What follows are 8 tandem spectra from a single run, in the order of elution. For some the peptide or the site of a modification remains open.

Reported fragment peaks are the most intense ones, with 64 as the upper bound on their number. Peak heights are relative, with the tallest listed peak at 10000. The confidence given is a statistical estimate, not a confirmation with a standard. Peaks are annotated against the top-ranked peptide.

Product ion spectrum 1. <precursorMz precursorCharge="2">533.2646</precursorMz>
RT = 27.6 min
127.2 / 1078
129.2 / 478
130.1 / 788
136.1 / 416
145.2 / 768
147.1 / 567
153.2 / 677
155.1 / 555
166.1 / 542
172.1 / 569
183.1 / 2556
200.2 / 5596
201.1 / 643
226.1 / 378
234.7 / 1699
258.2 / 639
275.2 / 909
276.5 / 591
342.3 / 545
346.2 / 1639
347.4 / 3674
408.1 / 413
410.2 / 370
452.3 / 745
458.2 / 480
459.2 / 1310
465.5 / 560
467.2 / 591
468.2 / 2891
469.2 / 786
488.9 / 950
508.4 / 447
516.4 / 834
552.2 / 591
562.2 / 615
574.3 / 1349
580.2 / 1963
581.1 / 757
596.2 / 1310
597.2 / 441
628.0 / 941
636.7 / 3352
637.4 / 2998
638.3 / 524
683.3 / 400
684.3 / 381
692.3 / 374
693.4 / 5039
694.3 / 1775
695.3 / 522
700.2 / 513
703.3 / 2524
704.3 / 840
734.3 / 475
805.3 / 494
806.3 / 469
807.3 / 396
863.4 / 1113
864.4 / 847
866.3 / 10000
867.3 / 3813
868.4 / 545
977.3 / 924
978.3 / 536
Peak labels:
- 129.2: y1-H2O
- 136.1: Imm-Y
- 147.1: y1
- 172.1: a2
- 183.1: b2-NH3
- 200.2: b2
- 258.2: y2-NH3
- 275.2: y2
- 346.2: y3
- 459.2: y4
- 488.9: y8-H2O++
- 574.3: y5
- 692.3: a6
- 703.3: y6
- 704.3: y6 13C
- 866.3: y7
- 867.3: y7 13C
- 977.3: y8-NH3
- 978.3: y8-NH3 13C
Top hit: AQYEDIAQK, probability 0.98
Backbone bonds with an ion: 7 of 8

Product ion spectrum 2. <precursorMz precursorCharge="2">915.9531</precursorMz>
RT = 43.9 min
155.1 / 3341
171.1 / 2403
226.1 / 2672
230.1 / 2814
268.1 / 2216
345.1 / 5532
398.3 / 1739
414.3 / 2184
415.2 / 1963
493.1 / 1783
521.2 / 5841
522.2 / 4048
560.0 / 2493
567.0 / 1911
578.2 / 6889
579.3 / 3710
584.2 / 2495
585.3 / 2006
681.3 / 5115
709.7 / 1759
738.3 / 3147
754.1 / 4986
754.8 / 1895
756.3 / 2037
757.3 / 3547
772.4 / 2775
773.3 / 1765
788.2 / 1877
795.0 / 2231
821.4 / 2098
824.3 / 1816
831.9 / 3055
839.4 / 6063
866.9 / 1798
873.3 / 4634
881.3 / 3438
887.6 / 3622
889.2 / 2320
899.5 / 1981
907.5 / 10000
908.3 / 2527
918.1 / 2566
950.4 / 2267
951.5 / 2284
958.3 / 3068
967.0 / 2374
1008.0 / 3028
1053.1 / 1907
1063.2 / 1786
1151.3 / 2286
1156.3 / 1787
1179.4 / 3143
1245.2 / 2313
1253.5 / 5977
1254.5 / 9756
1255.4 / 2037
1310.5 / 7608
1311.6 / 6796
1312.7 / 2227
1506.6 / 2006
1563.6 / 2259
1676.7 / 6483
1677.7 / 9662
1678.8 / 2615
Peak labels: none
Top hit: not identified

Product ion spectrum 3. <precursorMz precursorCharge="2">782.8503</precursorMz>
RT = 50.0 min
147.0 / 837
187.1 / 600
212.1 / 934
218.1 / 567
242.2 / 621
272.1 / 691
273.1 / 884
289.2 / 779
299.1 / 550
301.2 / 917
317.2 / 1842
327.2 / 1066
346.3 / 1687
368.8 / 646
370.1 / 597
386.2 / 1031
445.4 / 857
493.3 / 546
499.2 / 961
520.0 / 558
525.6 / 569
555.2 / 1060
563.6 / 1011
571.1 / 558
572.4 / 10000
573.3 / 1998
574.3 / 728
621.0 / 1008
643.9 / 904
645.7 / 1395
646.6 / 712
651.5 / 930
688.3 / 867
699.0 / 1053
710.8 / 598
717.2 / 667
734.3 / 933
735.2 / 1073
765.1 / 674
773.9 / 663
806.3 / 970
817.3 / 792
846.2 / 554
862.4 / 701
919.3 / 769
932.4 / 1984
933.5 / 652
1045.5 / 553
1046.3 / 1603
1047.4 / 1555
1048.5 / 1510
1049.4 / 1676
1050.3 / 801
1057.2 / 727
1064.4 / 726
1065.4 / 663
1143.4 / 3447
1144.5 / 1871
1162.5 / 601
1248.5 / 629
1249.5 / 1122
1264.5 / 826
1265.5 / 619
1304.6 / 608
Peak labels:
- 147.0: y1
- 218.1: y2
- 272.1: y3-NH3
- 289.2: y3
- 346.3: y4
- 445.4: y5
- 555.2: y6-H2O
- 572.4: y11++
- 645.7: y12++
- 688.3: y7
- 773.9: precursor-H2O++
- 817.3: y8
- 932.4: y9
- 933.5: y9 13C
- 1046.3: y10
- 1143.4: y11
- 1144.5: y11 13C
- 1248.5: a11
Top hit: (pyro)-QYFPNDEDQVGAAK, probability 0.99
Backbone bonds with an ion: 11 of 13

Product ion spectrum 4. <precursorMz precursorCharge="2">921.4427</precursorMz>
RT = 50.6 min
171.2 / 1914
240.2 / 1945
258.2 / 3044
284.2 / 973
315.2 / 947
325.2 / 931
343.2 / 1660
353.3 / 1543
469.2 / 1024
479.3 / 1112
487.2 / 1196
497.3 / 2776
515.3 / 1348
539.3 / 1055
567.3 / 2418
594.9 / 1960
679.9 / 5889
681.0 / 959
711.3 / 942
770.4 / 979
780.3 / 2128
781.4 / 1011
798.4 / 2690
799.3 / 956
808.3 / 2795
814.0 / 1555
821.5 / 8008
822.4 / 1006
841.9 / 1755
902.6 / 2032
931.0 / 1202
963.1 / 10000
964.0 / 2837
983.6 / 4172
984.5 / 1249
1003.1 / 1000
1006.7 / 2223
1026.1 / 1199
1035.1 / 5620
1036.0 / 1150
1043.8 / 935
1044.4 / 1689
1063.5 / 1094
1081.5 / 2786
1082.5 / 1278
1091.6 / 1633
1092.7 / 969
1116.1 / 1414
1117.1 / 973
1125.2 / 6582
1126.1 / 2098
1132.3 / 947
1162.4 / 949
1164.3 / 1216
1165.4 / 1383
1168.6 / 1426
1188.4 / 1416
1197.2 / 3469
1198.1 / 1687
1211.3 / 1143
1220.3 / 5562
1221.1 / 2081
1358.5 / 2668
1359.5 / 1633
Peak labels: none
Top hit: no peptide assigned

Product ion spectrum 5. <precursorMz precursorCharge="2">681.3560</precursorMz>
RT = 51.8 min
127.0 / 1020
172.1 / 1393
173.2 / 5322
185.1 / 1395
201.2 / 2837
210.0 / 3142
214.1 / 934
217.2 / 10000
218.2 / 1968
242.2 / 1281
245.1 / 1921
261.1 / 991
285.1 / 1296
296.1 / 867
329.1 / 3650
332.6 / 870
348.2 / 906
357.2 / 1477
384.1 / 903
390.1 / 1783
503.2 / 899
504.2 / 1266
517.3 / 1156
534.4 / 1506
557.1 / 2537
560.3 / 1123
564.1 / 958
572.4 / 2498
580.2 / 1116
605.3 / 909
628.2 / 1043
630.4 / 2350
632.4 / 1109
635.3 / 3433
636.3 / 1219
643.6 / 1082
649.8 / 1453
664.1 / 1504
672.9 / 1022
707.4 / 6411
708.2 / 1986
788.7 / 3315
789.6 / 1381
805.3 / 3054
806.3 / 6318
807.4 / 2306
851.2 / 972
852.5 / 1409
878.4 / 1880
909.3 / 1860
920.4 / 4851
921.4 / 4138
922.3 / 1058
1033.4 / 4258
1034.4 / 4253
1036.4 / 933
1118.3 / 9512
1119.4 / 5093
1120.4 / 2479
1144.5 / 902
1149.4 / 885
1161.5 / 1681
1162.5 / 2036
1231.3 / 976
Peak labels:
- 173.2: a2
- 201.2: b2
- 329.1: b3
- 348.2: y4
- 534.4: y5
- 557.1: b5
- 635.3: y6
- 636.3: y6 13C
- 805.3: y8
- 920.4: y9
- 1033.4: y10
- 1144.5: y11-NH3
- 1161.5: y11
Top hit: SIQLDGLTWGGSK, probability 0.80

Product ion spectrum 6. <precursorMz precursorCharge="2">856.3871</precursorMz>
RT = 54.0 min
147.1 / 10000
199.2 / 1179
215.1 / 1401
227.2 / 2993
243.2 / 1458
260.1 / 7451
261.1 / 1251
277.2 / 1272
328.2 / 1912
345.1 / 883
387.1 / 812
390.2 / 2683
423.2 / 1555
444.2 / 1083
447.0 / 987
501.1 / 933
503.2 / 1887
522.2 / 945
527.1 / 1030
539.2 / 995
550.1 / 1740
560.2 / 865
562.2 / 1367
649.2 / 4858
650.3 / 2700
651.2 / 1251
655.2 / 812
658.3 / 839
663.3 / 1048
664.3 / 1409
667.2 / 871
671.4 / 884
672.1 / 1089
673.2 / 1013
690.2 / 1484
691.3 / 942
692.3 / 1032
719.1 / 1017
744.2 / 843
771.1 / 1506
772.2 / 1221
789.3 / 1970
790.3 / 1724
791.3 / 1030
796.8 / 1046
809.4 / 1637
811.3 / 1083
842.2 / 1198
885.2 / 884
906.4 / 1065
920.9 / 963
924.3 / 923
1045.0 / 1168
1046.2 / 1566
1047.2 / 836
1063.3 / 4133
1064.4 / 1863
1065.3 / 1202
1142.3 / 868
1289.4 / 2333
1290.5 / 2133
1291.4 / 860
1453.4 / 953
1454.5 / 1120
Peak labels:
- 147.1: y1
- 215.1: b2-H2O
- 260.1: y2
- 328.2: b3-H2O
- 423.2: y3
- 447.0: b4
- 562.2: b5
- 649.2: y5
- 650.3: y5 13C
- 672.1: b6-H2O
- 690.2: b6
- 789.3: b7
- 809.4: y6
- 885.2: b8-H2O
- 1063.3: b9
- 1064.4: b9 13C
- 1289.4: b11
- 1290.5: b11 13C
Top hit: MTITDQVNC(cam)PEYLQ, probability 0.99
Backbone bonds with an ion: 9 of 13

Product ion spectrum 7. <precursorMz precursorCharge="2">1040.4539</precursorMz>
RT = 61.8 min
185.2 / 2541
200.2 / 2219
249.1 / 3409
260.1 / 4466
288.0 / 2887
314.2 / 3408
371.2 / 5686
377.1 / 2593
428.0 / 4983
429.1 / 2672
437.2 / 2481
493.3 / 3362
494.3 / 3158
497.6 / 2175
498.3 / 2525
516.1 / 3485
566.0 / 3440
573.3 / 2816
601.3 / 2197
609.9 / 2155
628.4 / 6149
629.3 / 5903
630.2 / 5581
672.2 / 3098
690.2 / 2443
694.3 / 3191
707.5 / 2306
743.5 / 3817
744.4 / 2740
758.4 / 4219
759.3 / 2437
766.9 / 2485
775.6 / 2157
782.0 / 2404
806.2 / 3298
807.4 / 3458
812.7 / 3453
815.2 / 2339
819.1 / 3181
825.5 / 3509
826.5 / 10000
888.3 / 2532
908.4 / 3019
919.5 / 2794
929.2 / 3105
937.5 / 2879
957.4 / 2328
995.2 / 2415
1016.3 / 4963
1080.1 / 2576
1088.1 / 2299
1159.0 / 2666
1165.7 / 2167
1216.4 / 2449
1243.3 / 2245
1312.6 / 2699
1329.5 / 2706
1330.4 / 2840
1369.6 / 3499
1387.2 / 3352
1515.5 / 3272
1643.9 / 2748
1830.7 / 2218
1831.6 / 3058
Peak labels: none
Top hit: no reliable match

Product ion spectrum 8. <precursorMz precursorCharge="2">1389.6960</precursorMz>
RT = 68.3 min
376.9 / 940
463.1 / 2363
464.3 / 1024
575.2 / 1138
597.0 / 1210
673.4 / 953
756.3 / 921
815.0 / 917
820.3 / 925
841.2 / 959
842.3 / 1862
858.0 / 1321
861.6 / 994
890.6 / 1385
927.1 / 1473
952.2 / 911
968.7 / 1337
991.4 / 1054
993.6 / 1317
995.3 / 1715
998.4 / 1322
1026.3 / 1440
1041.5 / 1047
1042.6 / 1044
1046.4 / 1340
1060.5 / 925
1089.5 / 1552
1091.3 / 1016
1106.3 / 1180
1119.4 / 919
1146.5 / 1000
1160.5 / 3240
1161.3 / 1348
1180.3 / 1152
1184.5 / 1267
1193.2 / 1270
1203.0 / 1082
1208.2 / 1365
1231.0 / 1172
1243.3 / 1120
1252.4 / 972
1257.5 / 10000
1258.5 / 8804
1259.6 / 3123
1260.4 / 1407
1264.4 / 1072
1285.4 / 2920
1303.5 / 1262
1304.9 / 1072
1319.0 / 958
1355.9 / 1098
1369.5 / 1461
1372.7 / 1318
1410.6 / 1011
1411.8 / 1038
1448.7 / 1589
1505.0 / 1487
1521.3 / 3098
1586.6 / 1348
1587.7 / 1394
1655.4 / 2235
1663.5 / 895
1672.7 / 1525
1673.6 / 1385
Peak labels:
- 463.1: b3
- 673.4: y6
- 1106.3: b9
- 1160.5: y11
- 1161.3: y11 13C
- 1252.4: a11
- 1257.5: y12
- 1258.5: y12 13C
- 1672.7: y16
- 1673.6: y16 13C
Top hit: WLYLSENSLSSLQPGSLDDVENLAK, probability 0.80

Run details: Species of origin: Sus scrofa domesticus. Recorded for this sample: material: articular cartilage explant; medium: SILAC DMEM with 10% dialyzed FBS, heavy arginine and lysine. The protease here was trypsin. The mass spectrometer used was Orbitrap Fusion Lumos, with HCD as the fragmentation method. MS2 resolution: low (0.5 m/z tolerance).